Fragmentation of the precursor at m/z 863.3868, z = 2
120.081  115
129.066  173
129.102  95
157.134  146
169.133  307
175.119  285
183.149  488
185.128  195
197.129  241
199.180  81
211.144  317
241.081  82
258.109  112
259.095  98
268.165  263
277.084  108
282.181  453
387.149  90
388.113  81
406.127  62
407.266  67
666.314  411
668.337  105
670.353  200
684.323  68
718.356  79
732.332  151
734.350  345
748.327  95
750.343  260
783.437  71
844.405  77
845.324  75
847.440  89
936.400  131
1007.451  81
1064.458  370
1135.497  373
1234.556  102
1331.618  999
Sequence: GAEEM[+15.9949]ETVIPTDVM[+31.9898]R
Posterior probability: 35%
Competing matches: anything else, 65%
Precursor neutral mass: 1724.759 Da
Assigned peaks: y1 = 175.119; y6 = 750.343; b2 = 129.066; y6-H2O = 732.332; b3 = 258.109; b4 = 387.149

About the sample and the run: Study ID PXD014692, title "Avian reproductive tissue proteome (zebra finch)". Biological source: Taeniopygia guttata. The study characterises the germline-restricted chromosome (GRC) of the zebra finch and tests whether GRC-linked gene paralogs are translated. Testes from seven males and ovaries from two females were analysed by gel-fractionated shotgun proteomics, searching for peptides specific to GRC-linked versus autosomal paralogs. Sample details: run type: fraction series; extract: RIPA buffer protein extract, SDS-PAGE in-gel tryptic digest. Cleaved with trypsin. MS/MS on Q Exactive, fragmentation by HCD.